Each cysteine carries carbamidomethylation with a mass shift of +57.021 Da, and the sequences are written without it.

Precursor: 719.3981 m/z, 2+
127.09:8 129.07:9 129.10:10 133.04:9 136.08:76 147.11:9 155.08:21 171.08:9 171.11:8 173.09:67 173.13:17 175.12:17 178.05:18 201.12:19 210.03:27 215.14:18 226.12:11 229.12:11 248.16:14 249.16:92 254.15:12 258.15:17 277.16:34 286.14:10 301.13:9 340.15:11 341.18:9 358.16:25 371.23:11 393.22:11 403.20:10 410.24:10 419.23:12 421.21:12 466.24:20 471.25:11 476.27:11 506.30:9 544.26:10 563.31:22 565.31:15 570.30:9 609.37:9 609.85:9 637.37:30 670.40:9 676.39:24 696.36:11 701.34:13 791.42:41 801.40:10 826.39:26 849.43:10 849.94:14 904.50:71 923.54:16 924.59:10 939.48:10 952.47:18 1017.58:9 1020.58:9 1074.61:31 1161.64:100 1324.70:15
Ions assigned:
147.11	y(1) +K
248.16	y(2) +T
476.27	y(4) +DI
563.31	y(5) +S
676.39	y(6) +L
791.42	y(7) +N[Deamidated]
904.50	y(8) +L
1017.58	y(9) +I
1074.61	y(10) +G
1161.64	y(11) +S
1324.70	y(12) +Y
277.16	b(2) +IY
421.21	b(4) +SG
129.10	y(1)-H2O
403.20	b(4)-H2O
249.16	a(2)
393.22	a(4)
171.11	int(GI)
173.13	int(LS-CO)
201.12	int(LS)
215.14	int(IT)
229.12	int(LN[Deamidated])
258.15	int(SGI)
371.23	int(SGIL)
136.08	immonium Y
Rank 1: IYSGILN[Deamidated]LSDITK, very strong
Modifications: deamidation on N7; Elemental formula: C65H108N14O22; Mass error: +3.7 ppm; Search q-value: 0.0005; Protein match: Plasma kallikrein (KLKB1, P03952); Position in protein: 447-459; Species: Homo sapiens; Observed mass: 1436.782 Da

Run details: The biological source of the sample is Homo sapiens. Sample details: material: decellularized lung tissue. Proteins were subjected to digestion with trypsin. Instrument: Orbitrap Fusion Lumos (fragmentation by HCD).